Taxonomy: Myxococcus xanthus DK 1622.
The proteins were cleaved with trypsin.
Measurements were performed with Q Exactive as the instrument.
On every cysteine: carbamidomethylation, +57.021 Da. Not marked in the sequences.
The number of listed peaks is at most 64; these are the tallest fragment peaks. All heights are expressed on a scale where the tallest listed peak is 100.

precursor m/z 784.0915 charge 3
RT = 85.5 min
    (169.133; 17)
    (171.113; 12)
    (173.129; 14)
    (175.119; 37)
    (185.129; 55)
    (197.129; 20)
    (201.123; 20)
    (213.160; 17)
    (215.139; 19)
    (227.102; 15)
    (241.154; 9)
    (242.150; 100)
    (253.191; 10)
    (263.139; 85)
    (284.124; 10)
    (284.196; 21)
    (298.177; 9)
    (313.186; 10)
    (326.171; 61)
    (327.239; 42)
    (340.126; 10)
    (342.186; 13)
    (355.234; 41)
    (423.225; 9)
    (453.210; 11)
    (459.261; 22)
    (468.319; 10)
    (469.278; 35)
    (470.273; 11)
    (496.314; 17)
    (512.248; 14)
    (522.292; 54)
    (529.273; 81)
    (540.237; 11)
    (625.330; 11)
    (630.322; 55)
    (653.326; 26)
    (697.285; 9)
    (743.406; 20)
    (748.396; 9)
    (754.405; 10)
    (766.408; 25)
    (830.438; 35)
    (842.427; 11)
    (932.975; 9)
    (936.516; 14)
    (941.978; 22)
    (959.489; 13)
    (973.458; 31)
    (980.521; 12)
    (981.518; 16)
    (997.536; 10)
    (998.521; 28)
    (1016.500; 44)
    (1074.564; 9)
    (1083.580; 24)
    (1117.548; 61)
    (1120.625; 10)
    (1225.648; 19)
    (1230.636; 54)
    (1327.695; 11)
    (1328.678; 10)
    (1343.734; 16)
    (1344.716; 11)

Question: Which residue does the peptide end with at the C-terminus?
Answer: R = arginine.

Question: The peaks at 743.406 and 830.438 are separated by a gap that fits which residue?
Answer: For a gap of 87.032, the match is serine (S), with residue mass 87.032.

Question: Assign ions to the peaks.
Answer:
175.119 y1 +R
529.273 y4 +PQE
630.322 y5 +T
743.406 y6 +L
830.438 y7 +S
1016.500 y9 +GE
1117.548 y10 +T
1230.636 y11 +I
941.978 y17(2+)
998.521 y18(2+) +L
1083.580 y20(2+) +GL
185.129 b2 +AL
242.150 b3 +G
355.234 b4 +L
468.319 b5 +L
512.248 y4-NH3
932.975 y17-H2O(2+)
1074.564 y20-H2O(2+)
327.239 a4
171.113 int. LG
173.129 int. TV-CO
197.129 int. LT-H2O
201.123 int. TV
215.139 int. LT
284.196 int. LGL
340.126 int. SDH
453.210 int. SDHI

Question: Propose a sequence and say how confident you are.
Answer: ALGLLTVSDHIITGESLTPQER - 99%

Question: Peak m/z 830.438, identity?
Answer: Ion: y7. m/z: 830.438. Corresponds to the last 7 residues (SLTPQER), charge 1+.

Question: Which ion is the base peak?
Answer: m/z 242.150: b3, the first 3 residues (ALG), charge 1+.

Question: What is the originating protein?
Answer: Purine nucleoside phosphorylase DeoD-type (deoD, Q1D9Z7), residues 197 to 218.

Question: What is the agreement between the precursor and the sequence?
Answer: The calculated value is m/z 784.0919, and the resulting error is -0.6 ppm.